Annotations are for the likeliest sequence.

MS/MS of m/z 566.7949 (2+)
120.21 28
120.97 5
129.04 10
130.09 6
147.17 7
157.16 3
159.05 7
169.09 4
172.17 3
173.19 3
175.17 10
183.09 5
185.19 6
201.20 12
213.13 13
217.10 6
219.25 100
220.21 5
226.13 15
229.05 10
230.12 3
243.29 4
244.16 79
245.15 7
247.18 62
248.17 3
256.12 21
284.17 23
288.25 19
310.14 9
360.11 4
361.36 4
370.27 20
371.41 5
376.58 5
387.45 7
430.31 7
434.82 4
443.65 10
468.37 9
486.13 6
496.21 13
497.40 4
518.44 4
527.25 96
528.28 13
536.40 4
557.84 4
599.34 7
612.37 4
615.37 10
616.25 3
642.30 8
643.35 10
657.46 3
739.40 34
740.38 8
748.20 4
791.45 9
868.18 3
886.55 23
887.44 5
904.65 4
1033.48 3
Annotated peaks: y1 = 147.17; y2 = 244.16; y3 = 430.31; y4 = 527.25; y5 = 642.30; y6 = 739.40; y6++ = 370.27; y7 = 886.55; y7++ = 443.65; y8 = 1033.48; b2 = 247.18; y1-H2O = 129.04; y2-H2O = 226.13; b2-H2O = 229.05; a2 = 219.25; prec-H2O++ = 557.84; Imm-F = 120.21; Imm-W = 159.05; y4 M+1 = 528.28; y6 M+1 = 740.38; y7 M+1 = 887.44
Proposed sequence: VFFPDPWPK
Estimated confidence: 0.99
PTMs: none; Chemical formula: C59H77N11O12; Theoretical neutral mass: 1131.5753 Da; Matched intensity: 65%; Bonds covered: 8 of 8; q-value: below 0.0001; Protein: tRNA (guanine-N(7)-)-methyltransferase (trmB, I7G1F8); Residues: 162-170; Observed mass: 1131.575 Da

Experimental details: Derived from Mycolicibacterium smegmatis. The sample: material: whole cells; medium: Middlebrook 7H9; time: mid-exponential phase (OD600 0.8); genotype: wild type. The enzyme used for digestion was trypsin. The instrument in this experiment was Orbitrap Fusion. Fragments were measured at unit resolution, so match them within 0.5 m/z.